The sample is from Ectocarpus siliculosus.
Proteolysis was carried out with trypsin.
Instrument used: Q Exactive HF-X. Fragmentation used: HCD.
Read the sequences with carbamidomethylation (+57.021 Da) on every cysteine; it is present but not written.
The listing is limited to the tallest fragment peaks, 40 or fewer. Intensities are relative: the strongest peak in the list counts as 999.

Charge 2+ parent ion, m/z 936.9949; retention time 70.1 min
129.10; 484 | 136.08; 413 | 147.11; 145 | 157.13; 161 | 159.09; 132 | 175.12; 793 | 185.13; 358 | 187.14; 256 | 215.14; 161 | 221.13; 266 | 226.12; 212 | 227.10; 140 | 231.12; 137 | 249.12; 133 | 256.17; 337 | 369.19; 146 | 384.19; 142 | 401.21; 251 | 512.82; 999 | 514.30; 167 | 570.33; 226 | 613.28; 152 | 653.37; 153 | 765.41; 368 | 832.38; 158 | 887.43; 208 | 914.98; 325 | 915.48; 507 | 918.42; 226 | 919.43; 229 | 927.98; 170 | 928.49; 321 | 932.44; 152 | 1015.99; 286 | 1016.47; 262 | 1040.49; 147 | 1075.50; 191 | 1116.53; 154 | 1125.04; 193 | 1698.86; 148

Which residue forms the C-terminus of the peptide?
R (arginine).

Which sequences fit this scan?
TIENFEDLQLRLPER (99%)

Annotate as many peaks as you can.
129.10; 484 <?> | 136.08; 413 <?> | 147.11; 145 <?> | 157.13; 161 <?> | 159.09; 132 <?> | 175.12; 793 <y1+> | 185.13; 358 <?> | 187.14; 256 <a2+> | 215.14; 161 <b2+> | 221.13; 266 <?> | 226.12; 212 <?> | 227.10; 140 <?> | 231.12; 137 <?> | 249.12; 133 <?> | 256.17; 337 <?> | 369.19; 146 <?> | 384.19; 142 <y3-NH3+> | 401.21; 251 <y3+> | 512.82; 999 <y8++> | 514.30; 167 <y4+> | 570.33; 226 <y9++> | 613.28; 152 <?> | 653.37; 153 <y5-NH3+> | 765.41; 368 <y12++> | 832.38; 158 <?> | 887.43; 208 <?> | 914.98; 325 <?> | 915.48; 507 <?> | 918.42; 226 <?> | 919.43; 229 <?> | 927.98; 170 <precursor-H2O++> | 928.49; 321 <precursor-NH3++> | 932.44; 152 <?> | 1015.99; 286 <?> | 1016.47; 262 <?> | 1040.49; 147 <?> | 1075.50; 191 <?> | 1116.53; 154 <?> | 1125.04; 193 <?> | 1698.86; 148 <b14+>

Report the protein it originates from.
Large ribosomal subunit protein uL13c (rpl13, D1J730), residues 86 to 100.

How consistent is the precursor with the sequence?
Expected m/z 936.9943; deviation +0.6 ppm.

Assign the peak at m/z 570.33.
The annotation at m/z 570.33 is y9++, which stands for the last 9 residues (DLQLRLPER), charge 2+.

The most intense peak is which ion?
The ion at m/z 512.82 is y8++, corresponding to the last 8 residues (LQLRLPER), charge 2+.